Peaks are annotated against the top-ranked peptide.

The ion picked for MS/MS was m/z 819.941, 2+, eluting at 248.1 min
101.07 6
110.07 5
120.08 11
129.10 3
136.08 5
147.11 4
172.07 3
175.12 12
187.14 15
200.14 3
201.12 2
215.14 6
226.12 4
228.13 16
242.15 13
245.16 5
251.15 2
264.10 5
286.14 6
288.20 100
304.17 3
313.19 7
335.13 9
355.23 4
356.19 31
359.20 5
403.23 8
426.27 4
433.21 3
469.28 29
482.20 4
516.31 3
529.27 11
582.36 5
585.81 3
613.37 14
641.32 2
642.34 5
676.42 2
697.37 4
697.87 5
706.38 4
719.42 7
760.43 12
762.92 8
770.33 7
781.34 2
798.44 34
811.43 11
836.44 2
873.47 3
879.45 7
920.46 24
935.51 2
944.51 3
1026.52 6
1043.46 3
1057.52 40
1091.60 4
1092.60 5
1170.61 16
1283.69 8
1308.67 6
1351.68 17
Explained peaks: {"175.12": "y1", "288.20": "y2", "403.23": "y3", "516.31": "y4", "613.37": "y5", "760.43": "y6", "920.46": "y7", "1057.52": "y8", "529.27": "y8(2+)", "1170.61": "y9", "585.81": "y9(2+)", "1283.69": "y10", "642.34": "y10(2+)", "706.38": "y11(2+)", "762.92": "y12(2+)", "228.13": "b2", "356.19": "b3", "469.28": "b4", "582.36": "b5", "719.42": "b6", "879.45": "b7", "1026.52": "b8", "1351.68": "b11", "697.37": "y11-18(2+)", "697.87": "y11-17(2+)", "200.14": "a2", "811.43": "precursor-17(2+)", "242.15": "LQ internal", "251.15": "LH internal", "355.23": "LQL internal", "101.07": "Q immonium", "110.07": "H immonium", "120.08": "F immonium"}
Suggested sequence: (carb)-ALQLLHC(cam)FPLDIR
Est. probability: 0.99
Could also be: none close
Monoisotopic mass: 1637.8712 Da; Intensity explained: 72%; Bonds covered: 12 of 12; Species: Homo sapiens; Observed mass: 1637.867 Da; Order not fixed by the main ion series: none

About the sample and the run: The sample material stems from Homo sapiens. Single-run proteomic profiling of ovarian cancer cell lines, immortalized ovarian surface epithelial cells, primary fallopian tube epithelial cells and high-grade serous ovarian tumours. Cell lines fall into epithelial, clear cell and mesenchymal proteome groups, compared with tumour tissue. Conditions of this sample: material: cell line; strain: 59M. Enzyme: trypsin. Dissociation method: HCD.